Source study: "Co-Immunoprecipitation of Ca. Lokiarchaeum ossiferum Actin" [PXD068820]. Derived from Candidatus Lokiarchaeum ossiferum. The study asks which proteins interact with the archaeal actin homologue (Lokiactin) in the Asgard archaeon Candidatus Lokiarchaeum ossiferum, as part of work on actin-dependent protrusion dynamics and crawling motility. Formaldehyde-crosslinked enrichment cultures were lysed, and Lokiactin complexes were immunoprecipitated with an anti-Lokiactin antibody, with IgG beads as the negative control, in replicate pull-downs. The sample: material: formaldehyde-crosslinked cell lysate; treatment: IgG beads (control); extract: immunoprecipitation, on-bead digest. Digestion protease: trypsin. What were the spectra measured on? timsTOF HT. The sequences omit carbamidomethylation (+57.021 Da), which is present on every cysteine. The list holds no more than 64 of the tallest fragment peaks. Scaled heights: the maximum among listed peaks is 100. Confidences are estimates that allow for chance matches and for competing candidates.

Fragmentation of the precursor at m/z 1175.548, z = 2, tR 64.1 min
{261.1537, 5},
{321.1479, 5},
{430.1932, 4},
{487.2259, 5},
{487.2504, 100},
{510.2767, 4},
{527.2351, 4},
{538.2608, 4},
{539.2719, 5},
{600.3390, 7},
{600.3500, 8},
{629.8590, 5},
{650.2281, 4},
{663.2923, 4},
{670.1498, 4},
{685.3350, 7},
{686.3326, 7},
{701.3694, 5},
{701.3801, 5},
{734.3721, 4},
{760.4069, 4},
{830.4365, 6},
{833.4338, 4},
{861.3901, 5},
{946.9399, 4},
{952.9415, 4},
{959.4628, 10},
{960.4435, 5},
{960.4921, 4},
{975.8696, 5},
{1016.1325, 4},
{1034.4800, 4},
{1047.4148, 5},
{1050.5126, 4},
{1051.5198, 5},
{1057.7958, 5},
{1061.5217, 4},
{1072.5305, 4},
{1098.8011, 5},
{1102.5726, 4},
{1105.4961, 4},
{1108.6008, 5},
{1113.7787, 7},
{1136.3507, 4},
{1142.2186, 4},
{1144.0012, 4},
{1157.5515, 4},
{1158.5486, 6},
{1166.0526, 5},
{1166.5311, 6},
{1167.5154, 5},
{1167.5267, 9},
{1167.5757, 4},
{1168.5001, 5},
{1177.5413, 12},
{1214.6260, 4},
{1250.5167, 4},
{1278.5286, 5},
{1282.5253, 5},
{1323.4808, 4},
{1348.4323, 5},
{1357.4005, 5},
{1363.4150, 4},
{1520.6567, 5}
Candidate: IFNYFSDFDELEETIPNEK
Match probability: 99%
Close rivals: nothing close
Mods: none
Chemical formula: C108H152N22O37
Calculated mass: 2349.0689 Da
Share of listed intensity explained: 39%
Backbone bonds with an ion: 9 of 18
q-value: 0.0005
Protein match: Uncharacterized protein (NEF87_004243, A0ABY6HX61)
Protein positions: 22-40
Organism: Candidatus Lokiarchaeum
Labelled peaks: 487.2504 = y4, 538.2608 = b4, 600.3390 = y5, 685.3350 = b5, 701.3801 = y6, 830.4365 = y7, 959.4628 = y8, 1034.4800 = b8, 1166.5311 = p-H2O++, 1278.5286 = b10, 1520.6567 = b12